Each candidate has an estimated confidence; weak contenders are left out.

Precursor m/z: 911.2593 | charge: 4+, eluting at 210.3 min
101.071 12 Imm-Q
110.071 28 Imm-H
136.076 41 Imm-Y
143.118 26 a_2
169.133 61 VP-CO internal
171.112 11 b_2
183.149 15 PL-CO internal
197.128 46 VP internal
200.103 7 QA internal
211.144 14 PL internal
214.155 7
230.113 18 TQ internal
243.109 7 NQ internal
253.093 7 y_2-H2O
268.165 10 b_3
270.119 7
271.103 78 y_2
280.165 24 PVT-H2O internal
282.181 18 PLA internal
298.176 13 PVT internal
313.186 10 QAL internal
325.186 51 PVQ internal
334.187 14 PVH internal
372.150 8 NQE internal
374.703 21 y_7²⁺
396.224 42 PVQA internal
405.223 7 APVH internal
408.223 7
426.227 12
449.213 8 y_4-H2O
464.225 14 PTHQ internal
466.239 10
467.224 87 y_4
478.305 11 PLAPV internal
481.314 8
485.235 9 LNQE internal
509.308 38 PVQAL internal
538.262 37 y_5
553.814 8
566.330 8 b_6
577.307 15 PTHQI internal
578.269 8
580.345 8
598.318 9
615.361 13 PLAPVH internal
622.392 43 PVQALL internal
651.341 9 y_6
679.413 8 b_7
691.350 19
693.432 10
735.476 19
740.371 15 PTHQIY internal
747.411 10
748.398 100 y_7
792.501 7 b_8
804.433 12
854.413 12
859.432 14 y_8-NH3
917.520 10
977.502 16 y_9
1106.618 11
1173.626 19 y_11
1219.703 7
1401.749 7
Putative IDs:
1. AVPVQALLLNQELLLNPTHQIYPVTQPLAPVHN[Deamidated], 90%
Modified residues: deamidation on N33; Molecular formula: C168H269N43O47; Precursor error: +2.7 ppm; Intensity explained: 84%; Bonds covered: 12 of 32; Species: Homo sapiens; Order not shown by the fragments: A1-V2, V4-A6, L9-Y22, P23-V24, T25-Q26, P30-V31, H32-N33

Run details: The sample was prepared from Homo sapiens. Experimental condition: material: breast tumour tissue (FFPE) spiked with super-SILAC mix. Fragmentation technique: HCD.